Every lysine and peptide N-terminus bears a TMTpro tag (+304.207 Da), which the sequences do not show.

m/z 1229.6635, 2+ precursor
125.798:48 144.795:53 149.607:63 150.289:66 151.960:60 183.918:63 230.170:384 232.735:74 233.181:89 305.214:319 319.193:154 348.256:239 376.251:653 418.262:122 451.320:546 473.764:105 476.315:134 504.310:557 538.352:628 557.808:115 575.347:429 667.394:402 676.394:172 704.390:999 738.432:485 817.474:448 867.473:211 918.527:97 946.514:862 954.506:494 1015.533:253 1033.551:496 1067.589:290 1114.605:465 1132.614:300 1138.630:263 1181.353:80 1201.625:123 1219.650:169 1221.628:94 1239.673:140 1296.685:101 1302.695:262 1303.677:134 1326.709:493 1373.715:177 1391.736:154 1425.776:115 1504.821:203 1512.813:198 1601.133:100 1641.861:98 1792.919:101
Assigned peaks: 451.320 y1; 538.352 y2; 667.394 y3; 738.432 y4; 867.473 y5; 954.506 y6; 1067.589 y7; 1138.630 y8; 1239.673 y9; 1326.709 y10; 1425.776 y11; 1512.813 y12; 1641.861 y13; 376.251 b1; 504.310 b2; 575.347 b3; 704.390 b4; 817.474 b5; 946.514 b6; 1033.551 b7; 1132.614 b8; 1219.650 b9; 1391.736 b11; 1504.821 b12; 1015.533 b7-H2O; 1114.605 b8-H2O; 1302.695 b10-H2O; 1303.677 b10-NH3; 1373.715 b11-H2O; 348.256 a1; 476.315 a2; 676.394 a4; 918.527 a6; 305.214 tag ion
Candidate peptides:
1. AQAELESVSTALSEAESK	0.99
Formula: C92[13C]14H178N22[15N]4O39
Calculated mass: 2457.3096 Da
Error: +1.2 ppm
Intensity explained: 86%
Protein match: Myosin-14 (Myh14, Q6URW6)
Residues: 1306-1323
Observed mass: 2457.312 Da

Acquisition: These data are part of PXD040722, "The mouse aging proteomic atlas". Material from Mus musculus was analysed. Experimental condition: strain: C57BL/6J; genotype: wild type; mixed in run: ages 6, 15, 24 and 30 months. Proteolysis was carried out with trypsin. The instrument in this experiment was Orbitrap Fusion Lumos.